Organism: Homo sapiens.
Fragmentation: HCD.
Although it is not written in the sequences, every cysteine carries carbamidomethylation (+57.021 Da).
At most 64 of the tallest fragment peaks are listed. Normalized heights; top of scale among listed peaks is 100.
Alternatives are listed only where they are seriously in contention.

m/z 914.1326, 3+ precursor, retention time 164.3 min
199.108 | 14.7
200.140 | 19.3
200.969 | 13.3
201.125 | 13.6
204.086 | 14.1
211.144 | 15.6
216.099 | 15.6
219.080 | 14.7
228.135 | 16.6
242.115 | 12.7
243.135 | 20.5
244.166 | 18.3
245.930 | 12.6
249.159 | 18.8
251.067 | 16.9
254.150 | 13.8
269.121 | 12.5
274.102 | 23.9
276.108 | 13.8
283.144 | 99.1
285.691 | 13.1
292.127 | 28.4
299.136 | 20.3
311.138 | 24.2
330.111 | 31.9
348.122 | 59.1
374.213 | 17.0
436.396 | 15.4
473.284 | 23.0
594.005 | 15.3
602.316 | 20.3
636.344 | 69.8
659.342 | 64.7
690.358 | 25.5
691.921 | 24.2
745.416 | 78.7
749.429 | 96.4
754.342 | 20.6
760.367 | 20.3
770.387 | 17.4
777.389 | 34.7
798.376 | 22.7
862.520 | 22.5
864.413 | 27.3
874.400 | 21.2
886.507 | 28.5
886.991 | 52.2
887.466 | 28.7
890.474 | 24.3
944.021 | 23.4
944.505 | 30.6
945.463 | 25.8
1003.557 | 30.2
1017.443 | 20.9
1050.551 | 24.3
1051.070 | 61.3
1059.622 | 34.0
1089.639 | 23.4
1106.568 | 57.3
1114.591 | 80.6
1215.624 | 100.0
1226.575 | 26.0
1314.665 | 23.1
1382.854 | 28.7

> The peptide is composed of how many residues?
Its length is 23 residues.

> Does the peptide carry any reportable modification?
No, none to report.

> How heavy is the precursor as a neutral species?
That works out to 2739.376 Da: (m/z − 1.00728) × 3.

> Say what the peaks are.
283.144: a(2)
311.138: b(2)
374.213: y(3)
473.284: y(4)
636.344: y(5)
749.429: y(6)
862.520: y(7)
874.400: b(15)-NH3²⁺
886.507: y(15)²⁺
944.021: y(16)²⁺
1050.551: y(18)²⁺
1089.639: y(9)
1114.591: y(19)²⁺
1215.624: y(21)²⁺

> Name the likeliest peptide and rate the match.
FYSDQNVDSRDPVQLNLLYVQAR 0.99

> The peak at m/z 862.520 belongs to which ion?
The signal at m/z 862.520 corresponds to y(7), namely the last 7 residues (LLYVQAR), charge 1+.